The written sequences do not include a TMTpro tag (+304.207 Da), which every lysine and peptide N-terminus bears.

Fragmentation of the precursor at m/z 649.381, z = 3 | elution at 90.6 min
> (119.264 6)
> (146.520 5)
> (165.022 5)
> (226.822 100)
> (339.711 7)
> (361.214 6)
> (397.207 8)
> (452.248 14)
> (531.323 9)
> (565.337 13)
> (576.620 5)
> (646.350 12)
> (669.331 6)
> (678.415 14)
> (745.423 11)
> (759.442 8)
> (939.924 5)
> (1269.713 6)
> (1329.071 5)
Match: M(ox)IIPALDLIDGTVVR
Probability correct: 90%
Other contenders: none found
Bond coverage: 5 of 14 | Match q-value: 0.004
Identified fragments:
452.25	b1
678.42	b3
565.34	b2
646.35	y6
531.32	y5
397.21	PALD internal

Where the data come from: The enzyme used for digestion was trypsin. Instrument | Orbitrap Fusion Lumos.